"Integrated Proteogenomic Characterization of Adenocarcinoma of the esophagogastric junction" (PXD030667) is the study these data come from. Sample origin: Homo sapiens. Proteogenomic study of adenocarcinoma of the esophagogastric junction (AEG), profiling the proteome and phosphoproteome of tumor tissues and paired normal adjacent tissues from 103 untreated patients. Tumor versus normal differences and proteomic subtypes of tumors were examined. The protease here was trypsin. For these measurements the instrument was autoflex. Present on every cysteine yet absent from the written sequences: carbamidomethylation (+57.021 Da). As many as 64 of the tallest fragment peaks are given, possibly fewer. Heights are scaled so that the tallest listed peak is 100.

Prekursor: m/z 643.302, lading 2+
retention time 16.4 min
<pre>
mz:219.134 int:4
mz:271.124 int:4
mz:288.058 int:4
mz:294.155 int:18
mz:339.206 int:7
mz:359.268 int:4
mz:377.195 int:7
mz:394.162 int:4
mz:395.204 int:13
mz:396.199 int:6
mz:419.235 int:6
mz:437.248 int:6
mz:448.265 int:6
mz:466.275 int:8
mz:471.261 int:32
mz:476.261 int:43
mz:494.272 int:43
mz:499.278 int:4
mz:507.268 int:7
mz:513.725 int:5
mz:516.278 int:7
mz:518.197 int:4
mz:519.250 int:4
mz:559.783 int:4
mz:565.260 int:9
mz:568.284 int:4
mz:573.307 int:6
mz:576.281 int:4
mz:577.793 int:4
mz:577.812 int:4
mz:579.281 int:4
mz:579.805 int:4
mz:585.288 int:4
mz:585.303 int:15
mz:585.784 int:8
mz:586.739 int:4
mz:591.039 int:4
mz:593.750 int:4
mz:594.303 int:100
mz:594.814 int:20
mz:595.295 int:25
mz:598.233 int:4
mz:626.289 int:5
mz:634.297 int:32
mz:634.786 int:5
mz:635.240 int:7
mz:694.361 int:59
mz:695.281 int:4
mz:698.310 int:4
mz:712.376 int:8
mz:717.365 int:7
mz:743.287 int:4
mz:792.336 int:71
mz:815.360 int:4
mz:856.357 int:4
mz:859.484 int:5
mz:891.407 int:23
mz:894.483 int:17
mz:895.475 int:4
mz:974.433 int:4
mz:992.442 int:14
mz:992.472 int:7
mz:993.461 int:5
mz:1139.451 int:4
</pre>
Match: GVHTVPGS[Phospho]PQAR (prob. 0.99)
Theoretical neutral mass: 1284.5976 Da; Explained intensity: 57%; Bonds covered: 6 of 11; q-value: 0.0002; Cleavage: one end was not made by the enzyme; Residues the ladder does not order: G1-V2, G7-S8, P9-R12
Ion assignments: 294.155 b3, 377.195 b4-H2O, 395.204 b4, 437.248 internal VHTV, 466.275 a5, 471.261 y4, 476.261 b5-H2O, 494.272 b5, 507.268 b11-H3PO4²⁺, 516.278 y10-H3PO4²⁺, 565.260 y10²⁺, 573.307 b6-H2O, 634.297 parent-H2O²⁺, 634.786 parent-NH3²⁺, 694.361 y7-H3PO4, 695.281 y6, 717.365 b8-H3PO4, 792.336 y7, 815.360 b8, 891.407 y8, 894.483 y9-H3PO4, 974.433 y9-H2O, 992.442 y9